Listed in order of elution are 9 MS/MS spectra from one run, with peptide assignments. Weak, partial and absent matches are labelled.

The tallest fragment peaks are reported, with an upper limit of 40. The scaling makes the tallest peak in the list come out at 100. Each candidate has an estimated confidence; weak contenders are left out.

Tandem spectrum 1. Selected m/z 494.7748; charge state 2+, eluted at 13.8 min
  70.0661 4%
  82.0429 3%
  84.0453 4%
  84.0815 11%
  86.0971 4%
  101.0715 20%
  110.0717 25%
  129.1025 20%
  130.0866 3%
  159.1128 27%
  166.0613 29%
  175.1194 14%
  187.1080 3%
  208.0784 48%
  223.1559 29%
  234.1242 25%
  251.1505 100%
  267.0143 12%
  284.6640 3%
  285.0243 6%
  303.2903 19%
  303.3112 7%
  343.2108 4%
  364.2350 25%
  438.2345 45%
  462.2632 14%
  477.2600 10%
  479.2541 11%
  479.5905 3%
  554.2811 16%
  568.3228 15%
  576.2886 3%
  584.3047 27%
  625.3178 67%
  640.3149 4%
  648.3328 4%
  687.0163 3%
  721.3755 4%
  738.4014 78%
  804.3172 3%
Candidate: unassigned
Observed mass: 987.535 Da

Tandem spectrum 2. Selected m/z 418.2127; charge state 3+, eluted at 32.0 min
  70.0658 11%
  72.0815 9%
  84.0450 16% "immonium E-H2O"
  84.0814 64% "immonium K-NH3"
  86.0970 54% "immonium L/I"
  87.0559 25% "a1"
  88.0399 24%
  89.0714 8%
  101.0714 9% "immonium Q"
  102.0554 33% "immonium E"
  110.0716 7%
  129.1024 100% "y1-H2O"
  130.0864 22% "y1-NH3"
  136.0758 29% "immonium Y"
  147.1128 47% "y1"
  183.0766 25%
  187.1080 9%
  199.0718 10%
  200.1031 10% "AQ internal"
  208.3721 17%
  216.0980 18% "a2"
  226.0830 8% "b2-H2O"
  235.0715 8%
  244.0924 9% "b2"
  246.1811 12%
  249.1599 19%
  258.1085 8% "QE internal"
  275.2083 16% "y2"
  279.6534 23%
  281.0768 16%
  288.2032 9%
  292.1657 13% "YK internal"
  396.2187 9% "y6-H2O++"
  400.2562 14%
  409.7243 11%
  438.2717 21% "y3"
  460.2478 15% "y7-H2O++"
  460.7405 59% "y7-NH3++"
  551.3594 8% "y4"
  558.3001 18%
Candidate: NEAQEEIYKK at M+1 - 0.90
Matched intensity: 70%; Backbone bonds with an ion: 5 of 9; Observed mass: 1251.616 Da (M+1 peak)

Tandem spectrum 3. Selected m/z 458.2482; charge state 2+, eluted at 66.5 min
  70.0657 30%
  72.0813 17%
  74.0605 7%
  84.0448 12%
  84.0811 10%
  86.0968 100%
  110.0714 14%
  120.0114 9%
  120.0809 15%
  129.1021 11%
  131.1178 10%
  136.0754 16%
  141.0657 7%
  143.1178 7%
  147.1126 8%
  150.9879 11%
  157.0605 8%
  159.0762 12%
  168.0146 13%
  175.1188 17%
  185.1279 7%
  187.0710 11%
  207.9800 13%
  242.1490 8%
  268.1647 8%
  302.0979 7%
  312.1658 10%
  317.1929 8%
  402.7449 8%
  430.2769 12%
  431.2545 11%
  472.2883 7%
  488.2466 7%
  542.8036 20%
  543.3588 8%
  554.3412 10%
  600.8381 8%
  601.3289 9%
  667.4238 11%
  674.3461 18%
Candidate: unassigned
Observed mass: 914.482 Da

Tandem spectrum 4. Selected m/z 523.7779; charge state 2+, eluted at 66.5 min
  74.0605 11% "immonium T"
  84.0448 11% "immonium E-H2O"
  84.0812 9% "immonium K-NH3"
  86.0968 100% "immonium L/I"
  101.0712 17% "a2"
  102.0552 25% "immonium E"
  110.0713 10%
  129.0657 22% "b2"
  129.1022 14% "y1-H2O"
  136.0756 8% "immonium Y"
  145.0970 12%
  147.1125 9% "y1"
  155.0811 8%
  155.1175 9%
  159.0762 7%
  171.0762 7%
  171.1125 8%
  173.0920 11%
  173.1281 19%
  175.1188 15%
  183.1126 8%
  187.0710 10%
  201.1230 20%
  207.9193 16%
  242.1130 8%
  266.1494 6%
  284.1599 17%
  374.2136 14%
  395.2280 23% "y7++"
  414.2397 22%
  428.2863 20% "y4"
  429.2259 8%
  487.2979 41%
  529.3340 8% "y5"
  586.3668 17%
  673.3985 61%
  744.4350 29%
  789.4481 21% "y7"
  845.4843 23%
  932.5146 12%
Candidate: GAEPYTPALK - 0.85
Matched intensity: 41%; Backbone bonds with an ion: 5 of 9; Observed mass: 1045.541 Da
Another precursor seems to contribute: LSTASVIQAR [z=2] - y1 at 175.1188, b2 at 201.1230, y3 at 374.2136, y4 at 487.2979, y5 at 586.3668, y6 at 673.3985, y7 at 744.4350, y8 at 845.4843, y9 at 932.5146

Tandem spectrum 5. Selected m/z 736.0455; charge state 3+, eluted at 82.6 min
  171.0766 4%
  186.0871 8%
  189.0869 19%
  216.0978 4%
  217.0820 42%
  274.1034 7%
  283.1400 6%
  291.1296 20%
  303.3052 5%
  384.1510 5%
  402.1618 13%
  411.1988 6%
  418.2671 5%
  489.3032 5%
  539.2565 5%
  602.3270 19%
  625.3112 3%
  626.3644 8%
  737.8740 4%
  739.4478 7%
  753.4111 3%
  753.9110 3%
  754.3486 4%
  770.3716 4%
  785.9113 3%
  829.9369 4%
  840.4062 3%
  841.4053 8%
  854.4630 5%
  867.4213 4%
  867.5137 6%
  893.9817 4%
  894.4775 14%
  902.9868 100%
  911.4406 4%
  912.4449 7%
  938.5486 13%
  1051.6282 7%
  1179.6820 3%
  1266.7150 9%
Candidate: no peptide assigned
Observed mass: 2205.115 Da

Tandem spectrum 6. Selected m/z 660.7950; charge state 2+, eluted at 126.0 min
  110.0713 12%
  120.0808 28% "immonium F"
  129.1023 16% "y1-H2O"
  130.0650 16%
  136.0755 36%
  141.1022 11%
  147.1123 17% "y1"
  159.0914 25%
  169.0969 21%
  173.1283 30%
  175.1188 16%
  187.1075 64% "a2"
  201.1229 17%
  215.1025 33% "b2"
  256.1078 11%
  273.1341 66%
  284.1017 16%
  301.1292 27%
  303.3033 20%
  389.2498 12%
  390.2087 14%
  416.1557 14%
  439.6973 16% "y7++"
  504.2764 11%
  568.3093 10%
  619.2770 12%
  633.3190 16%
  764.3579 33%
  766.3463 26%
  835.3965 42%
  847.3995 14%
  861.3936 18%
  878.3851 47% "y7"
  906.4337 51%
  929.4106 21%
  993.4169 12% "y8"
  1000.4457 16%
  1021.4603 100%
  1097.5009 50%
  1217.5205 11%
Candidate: DVLDPFNDEEK - 0.60
Observed mass: 1319.575 Da

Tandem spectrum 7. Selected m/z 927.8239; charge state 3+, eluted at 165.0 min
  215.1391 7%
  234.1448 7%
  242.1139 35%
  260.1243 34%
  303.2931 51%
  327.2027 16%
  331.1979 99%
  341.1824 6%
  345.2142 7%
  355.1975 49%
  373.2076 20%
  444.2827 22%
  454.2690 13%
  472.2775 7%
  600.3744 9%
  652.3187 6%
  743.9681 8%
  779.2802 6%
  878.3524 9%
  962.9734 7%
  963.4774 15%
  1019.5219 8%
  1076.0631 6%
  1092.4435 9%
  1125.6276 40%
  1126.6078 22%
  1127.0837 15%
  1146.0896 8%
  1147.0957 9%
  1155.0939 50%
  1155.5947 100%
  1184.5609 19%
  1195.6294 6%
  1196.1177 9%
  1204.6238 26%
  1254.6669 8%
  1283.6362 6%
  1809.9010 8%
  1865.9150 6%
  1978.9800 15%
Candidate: no reliable match
Observed mass: 2780.450 Da

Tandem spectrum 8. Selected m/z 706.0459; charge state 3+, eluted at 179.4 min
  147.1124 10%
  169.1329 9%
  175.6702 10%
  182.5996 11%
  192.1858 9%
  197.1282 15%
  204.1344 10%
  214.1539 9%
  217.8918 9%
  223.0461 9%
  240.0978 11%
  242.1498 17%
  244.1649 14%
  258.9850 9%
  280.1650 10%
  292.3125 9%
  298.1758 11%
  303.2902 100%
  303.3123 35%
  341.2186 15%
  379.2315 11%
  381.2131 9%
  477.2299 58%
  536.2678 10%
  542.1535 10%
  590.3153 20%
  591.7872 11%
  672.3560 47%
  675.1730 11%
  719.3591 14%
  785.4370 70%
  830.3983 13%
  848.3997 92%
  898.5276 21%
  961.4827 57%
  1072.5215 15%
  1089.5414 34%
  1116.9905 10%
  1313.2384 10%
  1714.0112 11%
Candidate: no reliable match
Observed mass: 2115.116 Da

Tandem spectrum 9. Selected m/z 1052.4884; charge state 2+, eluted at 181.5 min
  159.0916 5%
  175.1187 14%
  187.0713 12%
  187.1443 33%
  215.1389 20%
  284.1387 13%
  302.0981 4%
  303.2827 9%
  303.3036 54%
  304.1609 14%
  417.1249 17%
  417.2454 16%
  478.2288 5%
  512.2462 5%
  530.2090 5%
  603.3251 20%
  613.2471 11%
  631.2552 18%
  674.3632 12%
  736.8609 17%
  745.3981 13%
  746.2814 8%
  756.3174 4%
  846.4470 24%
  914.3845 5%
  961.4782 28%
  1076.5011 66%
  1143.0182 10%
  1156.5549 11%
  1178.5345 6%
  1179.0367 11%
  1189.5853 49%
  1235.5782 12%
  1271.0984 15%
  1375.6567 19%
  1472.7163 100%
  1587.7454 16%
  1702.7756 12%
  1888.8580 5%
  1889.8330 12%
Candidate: unknown
Observed mass: 2102.962 Da
Part of the spectrum fits: TLGEDDPWLDDTAAWIER [z=2] - y1 at 175.1187, b2 at 215.1389, y2 at 304.1609, y3 at 417.2454, y4 at 603.3251, b6 at 631.2552, y5 at 674.3632, y6 at 745.3981, y7 at 846.4470, b8 at 914.3845, y8 at 961.4782, y9 at 1076.5011, y10 at 1189.5853, y11 at 1375.6567, y12 at 1472.7163, y13 at 1587.7454, y14 at 1702.7756

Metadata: The sample material stems from Mus musculus. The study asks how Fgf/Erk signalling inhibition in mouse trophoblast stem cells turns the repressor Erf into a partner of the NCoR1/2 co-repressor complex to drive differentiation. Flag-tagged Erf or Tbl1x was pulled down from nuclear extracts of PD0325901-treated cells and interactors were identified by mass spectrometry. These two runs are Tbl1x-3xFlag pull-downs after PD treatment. The sample: strain: TSGFP trophoblast stem cell line; material: trophoblast stem cells; genotype: Tbl1x-3xFlag overexpression; treatment: PD0325901; dose: 3 µM; extract: anti-FLAG co-immunoprecipitation of nuclear extract, on-bead digest; method: Q Exactive HF. Proteins were proteolysed with trypsin. Dissociation method: HCD.